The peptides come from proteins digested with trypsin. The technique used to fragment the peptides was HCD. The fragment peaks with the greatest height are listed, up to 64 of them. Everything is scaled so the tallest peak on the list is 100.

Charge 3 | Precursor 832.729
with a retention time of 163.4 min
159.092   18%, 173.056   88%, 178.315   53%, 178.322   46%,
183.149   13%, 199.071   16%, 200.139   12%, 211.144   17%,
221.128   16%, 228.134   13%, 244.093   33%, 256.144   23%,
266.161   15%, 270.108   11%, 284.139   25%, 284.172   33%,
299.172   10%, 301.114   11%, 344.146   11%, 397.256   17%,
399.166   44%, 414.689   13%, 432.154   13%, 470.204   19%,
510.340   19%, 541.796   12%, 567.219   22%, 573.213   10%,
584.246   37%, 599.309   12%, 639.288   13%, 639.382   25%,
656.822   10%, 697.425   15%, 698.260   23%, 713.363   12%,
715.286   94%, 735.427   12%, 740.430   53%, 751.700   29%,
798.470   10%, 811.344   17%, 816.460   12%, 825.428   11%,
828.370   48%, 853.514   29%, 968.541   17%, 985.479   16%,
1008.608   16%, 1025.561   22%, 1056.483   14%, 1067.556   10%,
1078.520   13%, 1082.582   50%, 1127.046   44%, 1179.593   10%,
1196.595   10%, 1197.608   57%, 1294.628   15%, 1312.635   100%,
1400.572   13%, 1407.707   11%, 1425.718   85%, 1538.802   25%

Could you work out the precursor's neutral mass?
2495.165 Da, the result of (m/z minus 1.00728) times 3.

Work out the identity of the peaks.
m/z 284.17: y2
m/z 397.26: y3
m/z 510.34: y4
m/z 639.38: y5
m/z 740.43: y6
m/z 853.51: y7
m/z 968.54: y8
m/z 1025.56: y9
m/z 1082.58: y10
m/z 541.80: y10^2
m/z 1197.61: y11
m/z 599.31: y11^2
m/z 1312.64: y12
m/z 656.82: y12^2
m/z 1425.72: y13
m/z 713.36: y13^2
m/z 1538.80: y14
m/z 985.48: y18^2
m/z 1078.52: y19^2
m/z 1127.05: y20^2
m/z 751.70: y20^3
m/z 173.06: b2
m/z 244.09: b3
m/z 266.16: y2-18
m/z 1179.59: y11-18
m/z 1294.63: y12-18
m/z 1407.71: y13-18
m/z 256.14: PW-28 internal
m/z 284.14: PW internal
m/z 301.11: DAN internal
m/z 344.15: LDD internal
m/z 399.17: PWD internal
m/z 432.15: DANM internal
m/z 470.20: APWD internal
m/z 584.25: PWDAN internal
m/z 715.29: PWDANM internal
m/z 159.09: imm W

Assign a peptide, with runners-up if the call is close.
DGAPWDANMILDDGGDLTELLHK
How sure: firm